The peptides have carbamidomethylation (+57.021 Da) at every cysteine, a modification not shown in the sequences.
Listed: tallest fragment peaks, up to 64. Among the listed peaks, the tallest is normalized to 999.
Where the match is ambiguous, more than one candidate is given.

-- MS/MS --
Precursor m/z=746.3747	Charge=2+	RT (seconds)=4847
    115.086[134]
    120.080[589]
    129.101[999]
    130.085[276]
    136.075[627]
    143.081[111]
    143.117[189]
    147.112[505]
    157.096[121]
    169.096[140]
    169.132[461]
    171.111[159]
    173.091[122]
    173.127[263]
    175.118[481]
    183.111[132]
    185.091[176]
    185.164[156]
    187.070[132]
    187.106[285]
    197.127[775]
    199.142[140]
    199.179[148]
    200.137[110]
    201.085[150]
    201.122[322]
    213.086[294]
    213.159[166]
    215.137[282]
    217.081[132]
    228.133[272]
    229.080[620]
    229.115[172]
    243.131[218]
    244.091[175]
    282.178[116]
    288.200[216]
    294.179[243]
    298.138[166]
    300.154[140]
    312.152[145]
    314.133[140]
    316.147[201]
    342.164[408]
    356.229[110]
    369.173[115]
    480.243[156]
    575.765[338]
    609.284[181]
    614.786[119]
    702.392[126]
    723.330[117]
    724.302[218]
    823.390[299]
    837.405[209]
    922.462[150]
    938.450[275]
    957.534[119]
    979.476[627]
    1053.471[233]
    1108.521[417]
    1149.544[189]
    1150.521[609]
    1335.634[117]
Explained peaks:
- 129.101: a2
- 136.075: imm. Y
- 157.096: b2
- 175.118: y1
- 228.133: internal-GGL
- 288.200: y2
- 300.154: internal-GLE
- 823.390: y6
- 922.462: y7
- 979.476: y8
- 1108.521: y9
- 1335.634: y12
Top candidate: GVGGLEGVNYEEIR
Probability correct: 0.99
Modifications: none
Formula: C64H102N18O23
Theoretical neutral mass: 1490.7365 Da
Share of listed intensity explained: 27%
Backbone bonds with an ion: 7 of 13
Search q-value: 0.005
Order taken from the database: G1-V2, G3-L5, N9-E12

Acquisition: The peptides come from proteins digested with trypsin. Spectra were recorded on Q Exactive Plus using HCD fragmentation.